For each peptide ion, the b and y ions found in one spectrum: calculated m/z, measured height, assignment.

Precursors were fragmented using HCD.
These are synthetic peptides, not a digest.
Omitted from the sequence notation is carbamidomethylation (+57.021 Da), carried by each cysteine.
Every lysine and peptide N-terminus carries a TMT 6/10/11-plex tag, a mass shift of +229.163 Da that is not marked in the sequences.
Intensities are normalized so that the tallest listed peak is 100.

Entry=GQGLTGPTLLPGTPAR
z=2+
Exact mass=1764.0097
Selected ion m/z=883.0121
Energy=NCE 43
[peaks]
175.119/81.0 y1
287.192/58.0 b1
343.209/44.0 y3
415.250/63.0 b2
472.272/100.0 b3
585.356/80.0 b4
598.331/80.0 y6
686.403/52.0 b5
711.415/24.0 y7
743.425/60.0 b6
824.499/9.0 y8
941.525/45.0 b8
1022.599/17.0 y10
1054.609/30.0 b9
1079.621/28.0 y11
1167.693/15.0 b10
1180.668/22.0 y12
//

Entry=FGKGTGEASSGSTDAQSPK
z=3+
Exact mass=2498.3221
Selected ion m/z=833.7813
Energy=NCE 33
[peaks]
237.168/3.0 y2^2+
376.276/13.0 y1
377.239/7.0 b1
396.263/3.0 b3^2+
473.328/78.0 y2
560.361/44.0 y3
568.329/34.0 b7^2+
603.848/19.0 b8^2+
647.364/21.0 b9^2+
688.419/19.0 y4
690.880/24.0 b10^2+
719.391/11.0 b11^2+
759.456/42.0 y5
762.907/22.0 b12^2+
813.430/24.0 b13^2+
870.944/100.0 b14^2+
874.483/15.0 y6
906.462/33.0 b15^2+
970.492/37.0 b16^2+
975.531/9.0 y7
1014.008/25.0 b17^2+
1062.053/8.0 y18^2+
1062.563/11.0 y8
1119.584/8.0 y9
1206.616/8.0 y10
1293.648/4.0 y11
1364.686/5.0 y12
//

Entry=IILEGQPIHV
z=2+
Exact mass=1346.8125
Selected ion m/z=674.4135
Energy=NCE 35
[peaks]
118.086/4.0 y1
255.145/94.0 y2
343.254/21.0 b1
368.229/3.0 y3
456.338/23.0 b2
465.282/16.0 y4
569.422/21.0 b3
615.874/24.0 b9^2+
698.465/34.0 b4
755.486/19.0 b5
883.545/100.0 b6
980.598/9.0 b7
1093.682/29.0 b8
//

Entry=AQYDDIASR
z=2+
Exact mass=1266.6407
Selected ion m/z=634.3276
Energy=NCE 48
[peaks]
175.119/81.0 y1
262.151/16.0 y2
301.207/57.0 b1
333.188/18.0 y3
429.266/65.0 b2
446.272/100.0 y4
561.299/40.0 y5
592.329/13.0 b3
676.326/4.0 y6
707.356/35.0 b4
822.383/100.0 b5
839.389/7.0 y7
935.467/3.0 b6
//